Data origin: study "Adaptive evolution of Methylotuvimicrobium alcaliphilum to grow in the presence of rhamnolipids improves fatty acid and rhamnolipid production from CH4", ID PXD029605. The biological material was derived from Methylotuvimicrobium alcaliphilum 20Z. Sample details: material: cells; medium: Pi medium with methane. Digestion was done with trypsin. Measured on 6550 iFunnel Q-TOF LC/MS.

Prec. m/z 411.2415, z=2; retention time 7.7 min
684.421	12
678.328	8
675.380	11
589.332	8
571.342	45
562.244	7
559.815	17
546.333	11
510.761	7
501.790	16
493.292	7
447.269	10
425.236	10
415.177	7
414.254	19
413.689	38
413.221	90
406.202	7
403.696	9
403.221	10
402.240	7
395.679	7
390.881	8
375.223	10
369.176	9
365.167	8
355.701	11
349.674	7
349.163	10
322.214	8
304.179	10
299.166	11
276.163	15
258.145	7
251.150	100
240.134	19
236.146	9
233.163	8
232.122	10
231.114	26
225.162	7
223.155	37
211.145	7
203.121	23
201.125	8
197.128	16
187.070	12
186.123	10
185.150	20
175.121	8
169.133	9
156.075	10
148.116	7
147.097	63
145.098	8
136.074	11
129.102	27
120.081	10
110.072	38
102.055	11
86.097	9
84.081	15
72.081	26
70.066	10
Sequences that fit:
1. HLPVVEK: 90%
PTMs: none
Theoretical neutral mass: 820.4807 Da
Error: -14.9 ppm
Intensity explained: 38%
Bonds covered: 5 of 6
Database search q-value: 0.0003
Source protein: CBS domain containing membrane protein (MEALZ_3531, G4SVV8)
Position in protein: 34-40
Protein's organism: Methylotuvimicrobium alcaliphilum
Order not shown by the fragments: P3-V4
Peaks accounted for: y3 +VEK (375.223); y5 +PV (571.342); y6 +L (684.421); b2 +HL (251.150); b4 +PV (447.269); b5 +V (546.333); b6 +E (675.380); y1-H2O (129.102); y2-H2O (258.145); a2 (223.155); prec-H2O(2+) (402.240); internal PVVE (425.236); imm P (70.066); imm V (72.081); imm K-NH3 (84.081); imm L/I (86.097); imm E (102.055); imm H (110.072)